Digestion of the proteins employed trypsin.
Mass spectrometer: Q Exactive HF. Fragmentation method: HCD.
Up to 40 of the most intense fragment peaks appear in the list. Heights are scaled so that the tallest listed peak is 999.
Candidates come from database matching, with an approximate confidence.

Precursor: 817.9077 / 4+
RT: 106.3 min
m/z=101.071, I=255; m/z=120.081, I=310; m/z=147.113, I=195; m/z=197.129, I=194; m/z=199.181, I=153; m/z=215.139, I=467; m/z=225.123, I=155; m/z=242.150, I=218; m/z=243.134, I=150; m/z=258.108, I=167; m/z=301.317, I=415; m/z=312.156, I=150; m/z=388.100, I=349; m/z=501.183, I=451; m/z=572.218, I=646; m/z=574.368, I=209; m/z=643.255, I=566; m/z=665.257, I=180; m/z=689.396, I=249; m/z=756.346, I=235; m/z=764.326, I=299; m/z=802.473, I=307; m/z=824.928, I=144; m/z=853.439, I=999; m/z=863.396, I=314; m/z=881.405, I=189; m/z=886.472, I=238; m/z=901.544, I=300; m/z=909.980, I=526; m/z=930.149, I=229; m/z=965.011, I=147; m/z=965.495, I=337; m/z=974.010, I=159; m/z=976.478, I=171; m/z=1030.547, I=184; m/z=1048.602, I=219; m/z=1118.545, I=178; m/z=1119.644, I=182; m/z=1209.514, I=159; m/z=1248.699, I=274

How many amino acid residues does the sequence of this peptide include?
It has 29 residues.

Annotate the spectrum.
{"147.113": "y1 +K", "574.368": "y5", "689.396": "y6 +D", "802.473": "y7 +I", "901.544": "y8 +V", "1048.602": "y9 +F", "1119.644": "y10 +A", "1248.699": "y11 +E", "824.928": "y15(2+)", "853.439": "y16(2+) +G", "909.980": "y17(2+) +I", "974.010": "y18(2+) +Q", "1030.547": "y19(2+) +L", "243.134": "b2 +EI", "1209.514": "b10", "965.011": "y18-H2O(2+)", "965.495": "y18-NH3(2+)", "225.123": "b2-H2O", "312.156": "b3-H2O", "215.139": "a2", "242.150": "internal LQ", "258.108": "internal QE", "101.071": "immonium Q", "120.081": "immonium F"}

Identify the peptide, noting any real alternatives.
1. EISFDTMQQELQIGADDVEAFVIDAVRTK 0.99

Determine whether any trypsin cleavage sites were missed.
1; cleavage was missed after R27.